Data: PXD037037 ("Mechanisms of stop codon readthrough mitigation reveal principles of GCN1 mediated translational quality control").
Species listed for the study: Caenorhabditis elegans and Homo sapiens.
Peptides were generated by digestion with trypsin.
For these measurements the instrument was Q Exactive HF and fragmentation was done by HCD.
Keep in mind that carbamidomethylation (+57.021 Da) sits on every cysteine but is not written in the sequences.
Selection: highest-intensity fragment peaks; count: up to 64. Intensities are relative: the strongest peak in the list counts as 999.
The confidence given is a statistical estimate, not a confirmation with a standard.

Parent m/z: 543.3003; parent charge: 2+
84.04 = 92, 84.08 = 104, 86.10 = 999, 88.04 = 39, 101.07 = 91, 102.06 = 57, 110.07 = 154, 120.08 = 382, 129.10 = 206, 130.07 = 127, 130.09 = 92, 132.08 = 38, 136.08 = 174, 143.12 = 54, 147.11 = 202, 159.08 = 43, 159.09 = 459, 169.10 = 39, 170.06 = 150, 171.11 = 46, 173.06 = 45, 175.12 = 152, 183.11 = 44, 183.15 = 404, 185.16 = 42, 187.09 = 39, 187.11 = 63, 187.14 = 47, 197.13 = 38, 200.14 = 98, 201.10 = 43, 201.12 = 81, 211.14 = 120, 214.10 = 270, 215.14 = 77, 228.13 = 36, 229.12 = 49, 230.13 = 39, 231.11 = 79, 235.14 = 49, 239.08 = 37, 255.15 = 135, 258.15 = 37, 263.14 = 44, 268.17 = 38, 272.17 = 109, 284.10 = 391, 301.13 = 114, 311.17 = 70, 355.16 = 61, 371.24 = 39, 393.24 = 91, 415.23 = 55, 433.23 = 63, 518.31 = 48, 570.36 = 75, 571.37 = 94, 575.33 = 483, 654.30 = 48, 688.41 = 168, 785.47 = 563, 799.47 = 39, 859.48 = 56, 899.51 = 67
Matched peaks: 86.10 -> imm. L/I, 120.08 -> imm. F, 143.12 -> internal IG-CO, 159.09 -> imm. W, 171.11 -> internal IG, 175.12 -> y1, 183.15 -> internal PI-CO, 197.13 -> internal VP, 211.14 -> internal PI, 255.15 -> y2-NH3, 268.17 -> internal PIG, 272.17 -> y2, 284.10 -> b2-NH3, 301.13 -> b2, 371.24 -> y3, 393.24 -> y7++, 415.23 -> internal PIGF, 518.31 -> y4, 575.33 -> y5, 688.41 -> y6, 785.47 -> y7, 899.51 -> y8
Assignment: WNPIGFVPR, confident
PTMs: none; Monoisotopic mass: 1084.5818 Da; Share of listed intensity explained: 60%; Bond coverage: 8 of 8; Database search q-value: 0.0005; Taxon: Caenorhabditis elegans; Order not shown by the fragments: none